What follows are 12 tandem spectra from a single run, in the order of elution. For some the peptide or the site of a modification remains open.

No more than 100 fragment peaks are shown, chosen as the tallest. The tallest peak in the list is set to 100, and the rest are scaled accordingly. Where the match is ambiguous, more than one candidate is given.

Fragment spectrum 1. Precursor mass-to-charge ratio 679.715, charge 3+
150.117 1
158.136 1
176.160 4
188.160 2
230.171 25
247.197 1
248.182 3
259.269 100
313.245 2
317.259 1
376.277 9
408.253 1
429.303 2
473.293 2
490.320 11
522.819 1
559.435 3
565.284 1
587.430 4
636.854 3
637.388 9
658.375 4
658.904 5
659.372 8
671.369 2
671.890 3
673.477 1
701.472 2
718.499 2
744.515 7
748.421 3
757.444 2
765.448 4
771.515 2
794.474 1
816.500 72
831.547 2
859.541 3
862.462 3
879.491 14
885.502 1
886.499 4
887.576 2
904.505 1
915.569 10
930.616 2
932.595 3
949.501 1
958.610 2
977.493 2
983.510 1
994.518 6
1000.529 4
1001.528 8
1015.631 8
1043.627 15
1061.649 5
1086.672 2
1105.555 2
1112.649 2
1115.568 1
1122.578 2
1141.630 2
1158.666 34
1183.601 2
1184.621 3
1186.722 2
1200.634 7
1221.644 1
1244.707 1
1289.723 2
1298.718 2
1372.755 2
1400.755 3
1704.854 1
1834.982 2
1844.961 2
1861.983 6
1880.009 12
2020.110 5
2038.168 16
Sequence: [+229.1629]-K[+229.1629]NDVQN[+0.9840]NQFNK[+229.1629] (confidence 0.99)
Identified fragments:
ion	m/z
y1	376.277
y2	490.320
y3	637.388
y4	765.448
y5	879.491
y6	994.518
y7	1122.578
y8	1221.644
b1	587.430
b2	701.472
b3	816.500
b4	915.569
b5	1043.627
b7 2+	636.854
b8	1400.755
y2-NH3	473.293
y4-NH3	748.421
y5-NH3	862.462
y6-NH3	977.493
y7-NH3	1105.555
b6-NH3	1141.630
a1	559.435
a2	673.477
a4	887.576
a5	1015.631
a8	1372.755
cleaved tag	230.171

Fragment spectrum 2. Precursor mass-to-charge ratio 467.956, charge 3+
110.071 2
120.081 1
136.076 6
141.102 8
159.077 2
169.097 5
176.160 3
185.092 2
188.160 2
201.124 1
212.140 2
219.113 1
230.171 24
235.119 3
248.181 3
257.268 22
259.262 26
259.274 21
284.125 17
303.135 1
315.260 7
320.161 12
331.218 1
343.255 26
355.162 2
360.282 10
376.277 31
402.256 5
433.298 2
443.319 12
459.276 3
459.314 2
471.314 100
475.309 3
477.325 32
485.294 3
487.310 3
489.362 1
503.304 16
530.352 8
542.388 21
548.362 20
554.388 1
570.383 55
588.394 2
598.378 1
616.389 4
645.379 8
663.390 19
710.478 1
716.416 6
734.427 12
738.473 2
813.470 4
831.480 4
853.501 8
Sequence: [+229.1629]-LQVPADATK[+229.1629] picked at isotope +1 (confidence 0.99)
Identified fragments:
ion	m/z
y1	376.277
y2	477.325
y3	548.362
y4	663.390
y5	734.427
y6	831.480
b1	343.255
b2	471.314
b3	570.383
b5	738.473
b6	853.501
y2-H2O	459.314
y3-H2O	530.352
y4-H2O	645.379
y5-H2O	716.416
y6-H2O	813.470
a1	315.260
a2	443.319
a3	542.388
a5	710.478
internal PA-CO	141.102
internal PA	169.097
internal PAD	284.125
internal PADA	355.162
cleaved tag	230.171

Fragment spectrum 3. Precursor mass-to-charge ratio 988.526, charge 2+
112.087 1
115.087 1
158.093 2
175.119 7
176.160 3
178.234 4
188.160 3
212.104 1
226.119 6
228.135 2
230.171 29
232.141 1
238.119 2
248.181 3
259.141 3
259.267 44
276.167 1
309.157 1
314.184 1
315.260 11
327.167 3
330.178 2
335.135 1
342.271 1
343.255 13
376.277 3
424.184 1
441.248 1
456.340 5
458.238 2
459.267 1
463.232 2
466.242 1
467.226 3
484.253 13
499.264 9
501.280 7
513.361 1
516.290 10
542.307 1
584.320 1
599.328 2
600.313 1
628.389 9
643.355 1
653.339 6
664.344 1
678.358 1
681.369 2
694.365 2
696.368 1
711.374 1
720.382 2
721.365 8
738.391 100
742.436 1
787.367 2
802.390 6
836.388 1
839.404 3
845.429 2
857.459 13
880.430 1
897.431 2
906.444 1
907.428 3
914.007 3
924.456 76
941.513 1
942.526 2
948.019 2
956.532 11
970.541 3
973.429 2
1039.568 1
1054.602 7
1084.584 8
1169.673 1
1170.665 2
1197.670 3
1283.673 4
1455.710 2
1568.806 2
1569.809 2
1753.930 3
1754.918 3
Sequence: [+229.1629]-ILGDNDINIATM[+15.9949]QVGR picked at isotope +1 (confidence 0.99)
Identified fragments:
ion	m/z
y1	175.119
y2	232.141
y4	459.267
b1	343.255
b2	456.340
b3	513.361
b4	628.389
b5	742.436
b6	857.459
b7	970.541
b8	1084.584
b9	1197.670
y1-NH3	158.093
y3-NH3	314.184
y5-CH4SO	542.307
y6-CH4SO	643.355
y9-CH4SO	941.513
y10-CH4SO	1054.602
y12-CH4SO	1283.673
y15-CH4SO	1568.806
a1	315.260
a9	1169.673
R-NH3 immonium	112.087
cleaved tag	230.171
y15-CH4SO isotope	1569.809

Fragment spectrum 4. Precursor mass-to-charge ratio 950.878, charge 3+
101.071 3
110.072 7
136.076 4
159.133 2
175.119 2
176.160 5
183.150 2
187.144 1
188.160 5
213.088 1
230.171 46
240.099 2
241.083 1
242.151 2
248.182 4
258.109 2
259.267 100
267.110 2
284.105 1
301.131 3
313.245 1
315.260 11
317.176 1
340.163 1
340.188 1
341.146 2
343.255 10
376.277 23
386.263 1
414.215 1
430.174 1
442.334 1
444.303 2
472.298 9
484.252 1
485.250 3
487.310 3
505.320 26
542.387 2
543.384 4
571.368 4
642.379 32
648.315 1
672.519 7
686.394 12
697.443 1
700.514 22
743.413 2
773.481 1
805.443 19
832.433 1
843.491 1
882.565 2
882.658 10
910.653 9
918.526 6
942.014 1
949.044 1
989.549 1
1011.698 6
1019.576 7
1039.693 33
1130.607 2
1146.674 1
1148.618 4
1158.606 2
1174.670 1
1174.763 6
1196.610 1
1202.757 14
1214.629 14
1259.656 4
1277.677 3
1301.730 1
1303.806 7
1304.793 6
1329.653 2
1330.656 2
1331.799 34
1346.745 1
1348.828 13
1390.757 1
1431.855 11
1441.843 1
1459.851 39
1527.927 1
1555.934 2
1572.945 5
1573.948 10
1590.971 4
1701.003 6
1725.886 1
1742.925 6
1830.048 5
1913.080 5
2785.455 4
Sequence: [+229.1629]-IK[+229.1629]PIEYEQLQETLYHEK[+229.1629] picked at isotope +2 (confidence 0.99)
Identified fragments:
ion	m/z
y1	376.277
y2	505.320
y3	642.379
y4	805.443
y5	918.526
y6	1019.576
y7	1148.618
b1	343.255
b2	700.514
b4	910.653
b5	1039.693
b6	1202.757
b7	1331.799
b8	1459.851
b9	1572.945
b10	1701.003
b11	1830.048
y2-H2O	487.310
y7-H2O	1130.607
y8-NH3	1259.656
b8-H2O	1441.843
b12-H2O	1913.080
a1	315.260
a2	672.519
a4	882.658
a5	1011.698
a6	1174.763
a7	1303.806
internal EQ-H2O	240.099
internal QL	242.151
internal EQ	258.109
internal HE	267.110
internal YH	301.131
internal PIE	340.188
internal LYH	414.215
internal YHE	430.174
internal K[+229.1629]PIE	697.443
Q immonium	101.071
H immonium	110.072
Y immonium	136.076
cleaved tag	230.171
b9 isotope	1573.948

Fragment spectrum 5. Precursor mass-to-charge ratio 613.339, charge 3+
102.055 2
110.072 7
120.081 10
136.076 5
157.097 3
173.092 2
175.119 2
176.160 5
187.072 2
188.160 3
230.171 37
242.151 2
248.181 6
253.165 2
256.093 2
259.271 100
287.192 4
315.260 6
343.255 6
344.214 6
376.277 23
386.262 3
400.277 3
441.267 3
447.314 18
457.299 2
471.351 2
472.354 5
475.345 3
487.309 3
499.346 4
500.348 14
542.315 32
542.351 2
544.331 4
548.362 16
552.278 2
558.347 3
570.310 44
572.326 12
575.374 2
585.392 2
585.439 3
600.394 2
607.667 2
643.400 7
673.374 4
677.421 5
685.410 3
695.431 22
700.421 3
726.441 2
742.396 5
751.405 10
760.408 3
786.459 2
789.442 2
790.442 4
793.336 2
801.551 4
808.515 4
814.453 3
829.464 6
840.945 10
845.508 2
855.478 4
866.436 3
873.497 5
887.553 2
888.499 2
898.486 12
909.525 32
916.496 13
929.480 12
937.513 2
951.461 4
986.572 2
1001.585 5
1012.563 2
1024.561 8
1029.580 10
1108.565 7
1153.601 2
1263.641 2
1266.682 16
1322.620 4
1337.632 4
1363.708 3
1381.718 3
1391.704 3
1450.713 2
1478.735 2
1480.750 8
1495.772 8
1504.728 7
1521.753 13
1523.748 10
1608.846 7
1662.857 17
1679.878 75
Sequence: [+229.1629]-LNDLEDALQQAK[+229.1629] + a sodium ion in place of a proton (+21.982 Da) (site open) (confidence 0.90)
Identified fragments:
ion	m/z
y1	376.277
y2	447.314
y3	575.374
y6	887.553
y7	1024.561
y8	1153.601
y9	1266.682
y10	1381.718
y11	1495.772
b1	343.255
b2	457.299
b3	572.326
b4	685.410
b5	814.453
b6	951.461
b9	1263.641
b10	1391.704
y3-NH3	558.347
y10-H2O	1363.708
y11-NH3	1478.735
a1	315.260
a3	544.331
a5	786.459
parent-NH3 3+	607.667
E immonium	102.055
cleaved tag	230.171

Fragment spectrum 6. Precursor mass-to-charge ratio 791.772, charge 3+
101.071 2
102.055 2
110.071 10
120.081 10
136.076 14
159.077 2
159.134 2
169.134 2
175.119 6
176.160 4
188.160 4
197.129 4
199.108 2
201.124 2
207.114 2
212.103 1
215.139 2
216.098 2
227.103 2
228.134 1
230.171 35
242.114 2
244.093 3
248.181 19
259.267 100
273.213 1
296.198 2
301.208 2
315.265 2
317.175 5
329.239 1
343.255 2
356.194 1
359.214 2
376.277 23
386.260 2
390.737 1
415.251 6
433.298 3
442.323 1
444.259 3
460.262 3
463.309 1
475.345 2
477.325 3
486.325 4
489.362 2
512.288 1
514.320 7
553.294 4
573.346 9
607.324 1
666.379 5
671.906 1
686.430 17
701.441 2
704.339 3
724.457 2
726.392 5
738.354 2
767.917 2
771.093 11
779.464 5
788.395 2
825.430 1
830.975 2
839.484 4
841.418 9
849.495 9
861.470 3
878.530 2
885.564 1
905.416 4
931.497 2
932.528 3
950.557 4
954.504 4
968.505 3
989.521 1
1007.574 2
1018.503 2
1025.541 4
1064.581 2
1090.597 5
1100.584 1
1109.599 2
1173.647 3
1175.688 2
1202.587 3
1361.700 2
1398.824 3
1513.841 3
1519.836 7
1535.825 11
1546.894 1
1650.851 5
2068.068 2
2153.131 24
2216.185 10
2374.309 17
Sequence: [+229.1629]-ANVPLDQIAVLSIGTGEAPTR plus a sodium ion in place of a proton (+21.982 Da), site not determined (confidence 0.40)
Identified fragments:
ion	m/z
y1	175.119
y4	444.259
y8	788.395
y16 2+	825.430
b1	301.208
b2	415.251
b3	514.320
b5	724.457
b6	861.470
b7	989.521
b9	1173.647
y3-NH3	356.194
a1	273.213
a3	486.325
Q immonium	101.071
E immonium	102.055
cleaved tag	230.171

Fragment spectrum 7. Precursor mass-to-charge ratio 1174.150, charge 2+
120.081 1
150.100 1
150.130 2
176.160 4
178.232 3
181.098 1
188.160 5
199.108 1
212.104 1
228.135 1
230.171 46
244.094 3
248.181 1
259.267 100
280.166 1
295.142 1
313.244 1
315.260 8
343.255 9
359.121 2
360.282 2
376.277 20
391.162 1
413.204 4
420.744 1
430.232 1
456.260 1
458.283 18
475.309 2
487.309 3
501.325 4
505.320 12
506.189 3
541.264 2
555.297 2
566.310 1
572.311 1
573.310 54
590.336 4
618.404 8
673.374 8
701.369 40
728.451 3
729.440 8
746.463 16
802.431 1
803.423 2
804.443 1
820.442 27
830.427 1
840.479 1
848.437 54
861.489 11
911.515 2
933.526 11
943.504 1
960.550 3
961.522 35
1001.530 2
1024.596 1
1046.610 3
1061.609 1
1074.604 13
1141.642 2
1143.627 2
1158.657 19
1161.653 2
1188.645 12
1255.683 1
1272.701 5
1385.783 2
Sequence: [+229.1629]-IDDQFIINPTVDQLEK[+229.1629] picked at isotope +1 (confidence 0.99)
Identified fragments:
ion	m/z
y1	376.277
y2	505.320
y3	618.404
y4	746.463
y5	861.489
y6	960.550
y7	1061.609
y8	1158.657
y9	1272.701
y10	1385.783
b1	343.255
b2	458.283
b3	573.310
b4	701.369
b5	848.437
b6	961.522
b7	1074.604
b8	1188.645
y2-H2O	487.309
y4-H2O	728.451
y4-NH3	729.440
y8-NH3	1141.642
y9-NH3	1255.683
b3-H2O	555.297
b5-H2O	830.427
b6-H2O	943.504
a1	315.260
a4	673.374
a5	820.442
a6	933.526
a7	1046.610
internal PT-H2O	181.098
internal PT	199.108
internal NP	212.104
internal IN	228.135
internal DQ	244.094
internal DDQ	359.121
internal DQF	391.162
internal PTVD	413.204
internal DDQF	506.189
internal PTVDQ	541.264
F immonium	120.081
cleaved tag	230.171

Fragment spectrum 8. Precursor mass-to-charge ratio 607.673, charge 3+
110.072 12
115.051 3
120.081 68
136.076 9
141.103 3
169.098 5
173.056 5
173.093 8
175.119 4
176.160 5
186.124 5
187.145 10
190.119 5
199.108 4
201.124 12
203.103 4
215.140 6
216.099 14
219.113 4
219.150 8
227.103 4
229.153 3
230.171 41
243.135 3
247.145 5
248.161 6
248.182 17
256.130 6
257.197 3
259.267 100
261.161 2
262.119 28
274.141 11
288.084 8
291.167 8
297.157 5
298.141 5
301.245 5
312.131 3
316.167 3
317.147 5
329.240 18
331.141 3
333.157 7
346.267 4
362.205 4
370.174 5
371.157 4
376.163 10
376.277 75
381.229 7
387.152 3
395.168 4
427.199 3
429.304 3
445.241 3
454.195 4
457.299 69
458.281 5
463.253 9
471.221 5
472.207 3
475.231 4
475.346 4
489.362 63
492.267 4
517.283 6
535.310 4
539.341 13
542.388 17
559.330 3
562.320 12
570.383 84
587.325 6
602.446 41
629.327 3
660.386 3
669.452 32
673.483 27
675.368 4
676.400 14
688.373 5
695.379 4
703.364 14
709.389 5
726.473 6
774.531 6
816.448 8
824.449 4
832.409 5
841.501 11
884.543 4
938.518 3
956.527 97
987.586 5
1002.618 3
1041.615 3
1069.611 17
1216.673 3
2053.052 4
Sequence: unassigned

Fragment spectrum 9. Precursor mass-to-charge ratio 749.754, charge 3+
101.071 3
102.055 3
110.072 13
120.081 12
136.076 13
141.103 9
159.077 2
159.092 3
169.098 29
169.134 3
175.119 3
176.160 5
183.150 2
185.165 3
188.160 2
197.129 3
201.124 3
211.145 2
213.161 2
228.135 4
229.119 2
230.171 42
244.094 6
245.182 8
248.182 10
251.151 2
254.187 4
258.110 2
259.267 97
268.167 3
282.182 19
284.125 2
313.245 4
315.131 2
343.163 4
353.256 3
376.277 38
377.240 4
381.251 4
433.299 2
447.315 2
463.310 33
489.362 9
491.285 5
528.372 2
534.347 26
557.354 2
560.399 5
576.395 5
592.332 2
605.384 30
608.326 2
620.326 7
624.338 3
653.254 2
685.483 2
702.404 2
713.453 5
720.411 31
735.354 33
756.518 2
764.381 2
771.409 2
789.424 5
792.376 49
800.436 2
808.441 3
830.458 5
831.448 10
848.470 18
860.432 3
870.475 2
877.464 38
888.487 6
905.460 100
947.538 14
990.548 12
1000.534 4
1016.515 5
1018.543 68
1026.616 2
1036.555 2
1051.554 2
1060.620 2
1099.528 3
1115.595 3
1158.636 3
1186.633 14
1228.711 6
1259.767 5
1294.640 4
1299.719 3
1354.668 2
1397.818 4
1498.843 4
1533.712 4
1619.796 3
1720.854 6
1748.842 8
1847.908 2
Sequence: [+229.1629]-FNEDGLIPAIVQDAASK[+229.1629] picked at isotope +1 (confidence 0.99)
Identified fragments:
ion	m/z
y1	376.277
y2	463.310
y3	534.347
y4	605.384
y5	720.411
y6	848.470
y7	947.538
y8	1060.620
y10	1228.711
b1	377.240
b2	491.285
b3	620.326
b4	735.354
b5	792.376
b6	905.460
b7	1018.543
b8	1115.595
b9	1186.633
b10	1299.719
y5-H2O	702.404
y6-H2O	830.458
y6-NH3	831.448
b7-H2O	1000.534
a3	592.332
a5	764.381
a6	877.464
a7	990.548
a9	1158.636
internal PA-CO	141.103
internal AS	159.077
internal PA	169.098
internal IP-CO	183.150
internal IV-CO	185.165
internal IP	211.145
internal IV	213.161
internal VQ	228.135
internal NE	244.094
internal DAA	258.110
internal IPA	282.182
internal QDA	315.131
internal VQD	343.163
internal GLIP	381.251
internal PAIVQD	624.338
Q immonium	101.071
E immonium	102.055
F immonium	120.081
cleaved tag	230.171

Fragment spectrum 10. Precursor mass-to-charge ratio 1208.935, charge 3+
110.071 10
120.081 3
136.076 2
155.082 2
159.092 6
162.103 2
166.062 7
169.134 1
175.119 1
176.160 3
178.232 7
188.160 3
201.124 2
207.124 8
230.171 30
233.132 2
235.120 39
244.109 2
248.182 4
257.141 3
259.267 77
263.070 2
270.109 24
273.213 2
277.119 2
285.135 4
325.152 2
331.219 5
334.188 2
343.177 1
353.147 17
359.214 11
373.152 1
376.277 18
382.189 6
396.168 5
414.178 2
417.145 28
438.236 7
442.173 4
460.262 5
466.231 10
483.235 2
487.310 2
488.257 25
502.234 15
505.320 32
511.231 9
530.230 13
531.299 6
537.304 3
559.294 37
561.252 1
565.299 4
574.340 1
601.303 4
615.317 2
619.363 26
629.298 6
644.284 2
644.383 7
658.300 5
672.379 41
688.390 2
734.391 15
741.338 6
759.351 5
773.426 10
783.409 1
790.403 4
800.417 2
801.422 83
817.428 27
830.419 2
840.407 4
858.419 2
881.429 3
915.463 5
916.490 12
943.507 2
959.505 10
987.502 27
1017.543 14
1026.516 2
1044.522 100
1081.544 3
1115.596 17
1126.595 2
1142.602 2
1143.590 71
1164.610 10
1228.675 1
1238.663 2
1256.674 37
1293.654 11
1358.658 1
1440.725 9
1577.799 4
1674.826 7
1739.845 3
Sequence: [+229.1629]-EEALEWGVFPGDMIVPHFEFTVMN[+0.9840]NEK[+229.1629] (confidence 0.85)
Identified fragments:
ion	m/z
y1	376.277
y2	505.320
y3	619.363
y4	734.391
b1	359.214
b2	488.257
b3	559.294
b4	672.379
b5	801.422
b6	987.502
b7	1044.522
b8	1143.590
y2-H2O	487.310
b5-H2O	783.409
b7-H2O	1026.516
a1	331.219
a2	460.262
a3	531.299
a4	644.383
a5	773.426
a6	959.505
a8	1115.596
internal PG	155.082
internal TV	201.124
internal PH-CO	207.124
internal PH	235.120
internal WG	244.109
internal HF-CO	257.141
internal PGD	270.109
internal FE	277.119
internal HF	285.135
internal VPH	334.188
internal WGV	343.177
internal EWG	373.152
internal PHF	382.189
internal HFE-H2O	396.168
internal HFE	414.178
internal PHFE	511.231
internal HFEF	561.252
internal PHFEF	658.300
internal PHFEFT	759.351
H immonium	110.071
F immonium	120.081
W immonium	159.092
cleaved tag	230.171

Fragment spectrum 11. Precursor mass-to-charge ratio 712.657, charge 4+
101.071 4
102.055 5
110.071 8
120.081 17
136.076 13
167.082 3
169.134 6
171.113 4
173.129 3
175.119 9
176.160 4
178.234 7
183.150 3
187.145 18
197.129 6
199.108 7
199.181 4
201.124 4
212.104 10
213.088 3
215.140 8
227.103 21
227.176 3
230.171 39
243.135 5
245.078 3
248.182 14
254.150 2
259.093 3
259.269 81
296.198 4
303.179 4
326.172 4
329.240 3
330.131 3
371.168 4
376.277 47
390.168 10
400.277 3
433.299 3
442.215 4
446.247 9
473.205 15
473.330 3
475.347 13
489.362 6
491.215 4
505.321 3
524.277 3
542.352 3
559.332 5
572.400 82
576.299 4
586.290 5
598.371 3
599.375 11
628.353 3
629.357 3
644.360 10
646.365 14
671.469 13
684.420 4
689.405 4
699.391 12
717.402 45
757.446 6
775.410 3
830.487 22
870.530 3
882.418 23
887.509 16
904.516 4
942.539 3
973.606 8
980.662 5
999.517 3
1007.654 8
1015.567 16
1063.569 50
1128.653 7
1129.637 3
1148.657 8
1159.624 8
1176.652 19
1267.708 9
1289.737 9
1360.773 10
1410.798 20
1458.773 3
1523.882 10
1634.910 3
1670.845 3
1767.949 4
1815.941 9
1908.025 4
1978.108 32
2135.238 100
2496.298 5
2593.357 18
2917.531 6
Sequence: [+229.1629]-TDISAIGQLEEALPEYTIVPVK[+229.1629] picked at isotope +3 (confidence 0.99)
Identified fragments:
ion	m/z
y1	376.277
y2	475.347
y3	572.400
y4	671.469
y21 4+	629.357
b2	446.247
b3	559.332
b4	646.365
b5	717.402
b6	830.487
b7	887.509
b8	1015.567
b9	1128.653
b4-H2O	628.353
b5-H2O	699.391
a5	689.405
internal VPV	296.198
internal EEA	330.131
internal PEY	390.168
internal PEYT	491.215
Q immonium	101.071
E immonium	102.055
Y immonium	136.076
cleaved tag	230.171

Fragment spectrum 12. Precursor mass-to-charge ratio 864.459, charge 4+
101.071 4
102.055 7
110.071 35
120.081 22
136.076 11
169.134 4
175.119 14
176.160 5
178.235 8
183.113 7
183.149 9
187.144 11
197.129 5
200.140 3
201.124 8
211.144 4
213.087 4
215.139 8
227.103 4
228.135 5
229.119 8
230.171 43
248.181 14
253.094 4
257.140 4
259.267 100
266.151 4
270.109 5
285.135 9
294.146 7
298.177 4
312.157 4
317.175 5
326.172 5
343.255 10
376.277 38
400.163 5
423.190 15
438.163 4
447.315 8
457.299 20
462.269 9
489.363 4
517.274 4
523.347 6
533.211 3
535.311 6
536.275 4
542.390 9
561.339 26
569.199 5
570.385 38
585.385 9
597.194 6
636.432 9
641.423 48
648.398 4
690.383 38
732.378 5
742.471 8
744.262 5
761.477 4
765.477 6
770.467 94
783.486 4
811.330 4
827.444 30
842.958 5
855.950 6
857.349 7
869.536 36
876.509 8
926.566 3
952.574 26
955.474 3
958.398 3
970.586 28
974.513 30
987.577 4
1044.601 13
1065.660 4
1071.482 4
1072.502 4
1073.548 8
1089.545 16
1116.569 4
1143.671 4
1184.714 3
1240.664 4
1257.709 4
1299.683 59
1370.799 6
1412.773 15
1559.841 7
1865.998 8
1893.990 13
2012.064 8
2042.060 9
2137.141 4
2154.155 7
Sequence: [+229.1629]-LNLAEVTLTLDNDDHFLPIDFHEVSVTR picked at isotope +2 (confidence 0.98)
Identified fragments:
ion	m/z
y1	175.119
y4	462.269
y5	561.339
y6	690.383
y7	827.444
y8	974.513
y9	1089.545
y11	1299.683
y12	1412.773
y13	1559.841
b1	343.255
b2	457.299
b3	570.385
b4	641.423
b5	770.467
b6	869.536
b7	970.586
b9	1184.714
b15	1893.990
b17	2154.155
y9-NH3	1072.502
y9-H2O 2+	536.275
y16-NH3 2+	955.474
b7-H2O	952.574
b8-H2O	1065.660
b17-NH3	2137.141
a3	542.390
a5	742.471
a15	1865.998
internal VT-H2O	183.113
internal LP-CO	183.149
internal TL-CO	187.144
internal TL-H2O	197.129
internal NL-CO	200.140
internal VT	201.124
internal LP	211.144
internal TL	215.139
internal NL	228.135
internal EV	229.119
internal DH	253.094
internal HF-CO	257.140
internal HF	285.135
internal PID	326.172
internal DHF	400.163
E immonium	102.055
H immonium	110.071
F immonium	120.081
cleaved tag	230.171

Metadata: Species of origin: Bacillus subtilis PY79. The proteins were cleaved with trypsin. Spectrometer: Orbitrap Fusion.